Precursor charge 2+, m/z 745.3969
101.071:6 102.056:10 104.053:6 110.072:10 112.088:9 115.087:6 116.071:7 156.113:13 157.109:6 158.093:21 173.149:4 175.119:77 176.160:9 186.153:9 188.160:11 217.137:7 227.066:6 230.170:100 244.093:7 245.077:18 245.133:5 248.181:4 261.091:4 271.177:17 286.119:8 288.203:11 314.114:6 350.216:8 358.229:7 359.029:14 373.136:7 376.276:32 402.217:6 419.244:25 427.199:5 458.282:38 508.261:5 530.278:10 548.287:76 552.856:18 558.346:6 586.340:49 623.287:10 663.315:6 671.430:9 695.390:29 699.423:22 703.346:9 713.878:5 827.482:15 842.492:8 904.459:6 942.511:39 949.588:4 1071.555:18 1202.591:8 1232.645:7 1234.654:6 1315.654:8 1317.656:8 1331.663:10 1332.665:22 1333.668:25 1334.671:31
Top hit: [TMT6plex]-K[Succinyl]QLQDEMLR, 90%
Modified residues: a TMT 6/10/11-plex tag on the N-terminus and succinylation on K1
Precursor error: -1.1 ppm
Source protein: Prelamin-A/C (Lmna, P48678)
Organism: Mus musculus
Observed mass: 1488.779 Da
Annotated peaks: Imm-Q = 101.071; Imm-E = 102.056; Imm-M = 104.053; Imm-R-NH3 = 112.088; y1-H2O+ = 157.109; y1-NH3+ = 158.093; y1+ = 175.119; int(ML-CO) = 217.137; int(DE-H2O) = 227.066; whole tag = 230.170; int(QD) = 244.093; int(DE) = 245.077; int(ML) = 245.133; int(EM) = 261.091; y2-NH3+ = 271.177; y2+ = 288.203; int(QDE) = 373.136; y3-NH3+ = 402.217; y3+ = 419.244; b1+ = 458.282; y4-H2O+ = 530.278; y4+ = 548.287; a2+ = 558.346; b2+ = 586.340; y5+ = 663.315; a3+ = 671.430; b3+ = 699.423; b4+ = 827.482; y7+ = 904.459; b5+ = 942.511; b6+ = 1071.555; b7+ = 1202.591

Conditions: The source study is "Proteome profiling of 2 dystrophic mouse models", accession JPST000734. Source species: Mus musculus. Sample details: strain: C57BL/6 background; material: tibialis anterior muscle; health: mixed: healthy and Duchenne muscular dystrophy models; multiplexed genotypes: wild type, mdx, mdx52 (3 mice each); fraction: IEF fraction 24. Proteolysis was carried out with trypsin. Note that the data were acquired on Q Exactive with HCD fragmentation.